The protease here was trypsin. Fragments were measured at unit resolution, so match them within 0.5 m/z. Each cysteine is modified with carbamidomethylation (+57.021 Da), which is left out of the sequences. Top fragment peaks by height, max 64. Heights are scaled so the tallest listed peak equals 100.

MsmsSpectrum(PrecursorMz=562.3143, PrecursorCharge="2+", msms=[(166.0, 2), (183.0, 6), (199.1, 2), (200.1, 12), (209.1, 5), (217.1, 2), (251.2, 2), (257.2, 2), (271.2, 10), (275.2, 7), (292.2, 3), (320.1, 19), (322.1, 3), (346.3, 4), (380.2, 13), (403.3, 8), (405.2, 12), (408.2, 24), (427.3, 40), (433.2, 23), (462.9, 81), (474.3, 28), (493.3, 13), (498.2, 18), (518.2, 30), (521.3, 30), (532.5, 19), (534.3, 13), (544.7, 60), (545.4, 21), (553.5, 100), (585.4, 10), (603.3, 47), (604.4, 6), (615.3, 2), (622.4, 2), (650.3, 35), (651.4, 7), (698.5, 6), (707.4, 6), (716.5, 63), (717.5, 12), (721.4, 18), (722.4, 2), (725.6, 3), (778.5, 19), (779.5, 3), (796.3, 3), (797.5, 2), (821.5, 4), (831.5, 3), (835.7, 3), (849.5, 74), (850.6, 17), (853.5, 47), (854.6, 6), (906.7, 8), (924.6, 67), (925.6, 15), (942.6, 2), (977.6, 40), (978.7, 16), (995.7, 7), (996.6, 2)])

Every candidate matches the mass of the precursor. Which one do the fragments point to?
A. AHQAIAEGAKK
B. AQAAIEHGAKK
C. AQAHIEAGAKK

Which one? C, AQAHIEAGAKK. b and y ions matched: 13 for A, 13 for B and 19 for C.

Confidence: 0.99
Fragment ions:
ion	m/z
y2	275.2
y3	346.3
y4	403.3
y5	474.3
y6	603.3
y7	716.5
y8	853.5
y8^2+	427.3
y9	924.6
y9^2+	462.9
b2	200.1
b3	271.2
b4	408.2
b5	521.3
b6	650.3
b7	721.4
b8	778.5
b9	849.5
b10	977.6
y2-18	257.2
y6-18	585.4
y7-18	698.5
b2-17	183.0
b9-18	831.5
a4	380.2
a5	493.3
a6	622.4
a9	821.5
precursor-18^2+	553.5
y6 isotope	604.4
b6 isotope	651.4
y7 isotope	717.5
b7 isotope	722.4
b8 isotope	779.5
b9 isotope	850.6
y8 isotope	854.6
y9 isotope	925.6
b10 isotope	978.7